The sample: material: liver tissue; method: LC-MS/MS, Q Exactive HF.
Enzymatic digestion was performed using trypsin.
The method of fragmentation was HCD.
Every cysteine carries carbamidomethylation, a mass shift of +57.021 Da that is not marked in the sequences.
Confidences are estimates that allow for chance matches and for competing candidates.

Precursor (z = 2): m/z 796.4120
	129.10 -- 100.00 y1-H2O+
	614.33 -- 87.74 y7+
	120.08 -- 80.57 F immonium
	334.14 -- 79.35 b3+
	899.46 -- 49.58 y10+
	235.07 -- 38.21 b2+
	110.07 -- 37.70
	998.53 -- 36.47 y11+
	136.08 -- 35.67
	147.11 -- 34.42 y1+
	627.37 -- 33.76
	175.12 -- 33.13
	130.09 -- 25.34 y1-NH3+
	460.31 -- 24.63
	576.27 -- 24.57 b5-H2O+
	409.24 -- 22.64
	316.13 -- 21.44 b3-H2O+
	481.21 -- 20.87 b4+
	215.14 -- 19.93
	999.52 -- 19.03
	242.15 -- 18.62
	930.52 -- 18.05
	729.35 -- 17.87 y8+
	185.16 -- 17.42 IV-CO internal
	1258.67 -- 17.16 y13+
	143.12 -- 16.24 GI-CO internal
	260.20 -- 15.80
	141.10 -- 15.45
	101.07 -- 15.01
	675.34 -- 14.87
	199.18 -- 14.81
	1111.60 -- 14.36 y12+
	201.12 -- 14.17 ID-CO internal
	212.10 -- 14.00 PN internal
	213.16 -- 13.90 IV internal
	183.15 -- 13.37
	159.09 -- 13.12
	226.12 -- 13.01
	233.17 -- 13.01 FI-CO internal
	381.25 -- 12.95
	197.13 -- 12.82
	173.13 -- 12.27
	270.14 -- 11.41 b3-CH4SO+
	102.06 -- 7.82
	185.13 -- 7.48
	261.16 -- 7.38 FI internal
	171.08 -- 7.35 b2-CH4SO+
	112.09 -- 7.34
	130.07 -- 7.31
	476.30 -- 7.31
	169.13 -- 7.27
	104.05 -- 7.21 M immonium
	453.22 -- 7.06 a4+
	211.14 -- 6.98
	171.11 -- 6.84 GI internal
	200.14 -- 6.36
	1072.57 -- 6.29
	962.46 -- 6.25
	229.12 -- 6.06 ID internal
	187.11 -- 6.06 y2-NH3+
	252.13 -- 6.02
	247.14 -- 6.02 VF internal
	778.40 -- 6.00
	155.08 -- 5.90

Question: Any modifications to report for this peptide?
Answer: Yes, this peptide has oxidation on M1.

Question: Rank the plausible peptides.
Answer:
- M(ox)SVFIVGIDPNGAAGK - 0.99

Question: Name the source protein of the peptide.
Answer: Multiple PDZ domain protein (MPDZ, O75970), residues 1373 to 1388.

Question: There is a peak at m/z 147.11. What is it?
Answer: m/z 147.11 is identified as y1+, representing the last residue (K), charge 1+.

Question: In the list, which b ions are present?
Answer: b2, b3 and b4.